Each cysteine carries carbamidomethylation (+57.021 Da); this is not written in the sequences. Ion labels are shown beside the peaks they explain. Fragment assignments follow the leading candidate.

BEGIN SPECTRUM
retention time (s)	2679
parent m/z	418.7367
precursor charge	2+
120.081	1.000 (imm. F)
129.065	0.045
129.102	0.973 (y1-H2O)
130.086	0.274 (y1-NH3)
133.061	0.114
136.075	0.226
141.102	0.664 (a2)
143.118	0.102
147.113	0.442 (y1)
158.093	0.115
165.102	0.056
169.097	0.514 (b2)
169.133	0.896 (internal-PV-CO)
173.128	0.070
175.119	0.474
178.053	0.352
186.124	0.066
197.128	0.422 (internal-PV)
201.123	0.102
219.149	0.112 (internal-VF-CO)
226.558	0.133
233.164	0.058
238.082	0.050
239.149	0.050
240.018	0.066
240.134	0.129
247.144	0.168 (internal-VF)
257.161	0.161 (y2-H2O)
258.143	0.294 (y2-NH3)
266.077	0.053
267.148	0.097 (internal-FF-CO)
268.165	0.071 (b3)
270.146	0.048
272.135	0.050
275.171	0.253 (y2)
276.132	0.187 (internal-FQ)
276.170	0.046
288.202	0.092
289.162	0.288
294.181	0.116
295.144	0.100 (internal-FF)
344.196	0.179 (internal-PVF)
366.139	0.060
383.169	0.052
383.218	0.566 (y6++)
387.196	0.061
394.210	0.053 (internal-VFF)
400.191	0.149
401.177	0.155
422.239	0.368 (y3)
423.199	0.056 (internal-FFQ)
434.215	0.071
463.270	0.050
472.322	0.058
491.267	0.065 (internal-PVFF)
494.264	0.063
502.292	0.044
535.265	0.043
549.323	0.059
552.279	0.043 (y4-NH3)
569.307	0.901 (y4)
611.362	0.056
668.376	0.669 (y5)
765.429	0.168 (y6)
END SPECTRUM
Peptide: APVFFQK - 0.99
Formula: C42H61N9O9
Calculated monoisotopic mass: 835.4592 Da
Explained intensity: 72%
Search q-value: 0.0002
Source protein: Teichoic acid biosynthesis protein (Ferpe_2051, H9UF04)
Taxon: Fervidobacterium pennivorans
Precursor neutral mass: 835.459 Da
Stretches of unproven order: none

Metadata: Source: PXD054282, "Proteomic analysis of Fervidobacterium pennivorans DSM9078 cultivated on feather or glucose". This one is from Fervidobacterium pennivorans DSM 9078. Experimental condition: strain: DSM 9078; genome: CP003260. Proteolytic enzyme: trypsin. For these measurements the instrument was Orbitrap Exploris 480.